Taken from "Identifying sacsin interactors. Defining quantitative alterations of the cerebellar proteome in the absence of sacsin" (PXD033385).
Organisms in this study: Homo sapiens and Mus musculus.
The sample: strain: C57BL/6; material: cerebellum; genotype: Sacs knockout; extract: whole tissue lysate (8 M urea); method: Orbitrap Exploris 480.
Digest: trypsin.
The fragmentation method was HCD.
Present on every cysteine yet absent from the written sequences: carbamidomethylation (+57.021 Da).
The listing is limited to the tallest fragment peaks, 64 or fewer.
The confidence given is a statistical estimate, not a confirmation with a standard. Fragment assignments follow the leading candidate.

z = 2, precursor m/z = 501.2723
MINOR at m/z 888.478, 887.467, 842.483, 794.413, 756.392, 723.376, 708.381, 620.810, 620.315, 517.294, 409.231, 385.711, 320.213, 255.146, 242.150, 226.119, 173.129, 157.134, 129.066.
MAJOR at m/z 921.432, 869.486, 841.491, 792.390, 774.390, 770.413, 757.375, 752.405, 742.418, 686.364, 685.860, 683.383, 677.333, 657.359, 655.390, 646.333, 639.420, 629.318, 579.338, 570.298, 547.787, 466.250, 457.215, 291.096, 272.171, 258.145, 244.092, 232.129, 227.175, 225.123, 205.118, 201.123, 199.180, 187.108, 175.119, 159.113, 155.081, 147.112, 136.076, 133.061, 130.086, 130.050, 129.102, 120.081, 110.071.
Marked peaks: 133.06 [y1], 752.41 [b7-H2O], 770.41 [b7], 841.49 [a8], 570.30 [b5], 683.38 [b6], 869.49 [b8], 457.22 [b4], 655.39 [a6], 232.13 [y2], 742.42 [a7], 385.71 [b7++]
Peptide matches:
* RGDQLLSVN (prob. 65%)
* RGDQILSVN (prob. 30%)
Mass alone cannot separate the I and L versions.
Observed mass: 1000.530 Da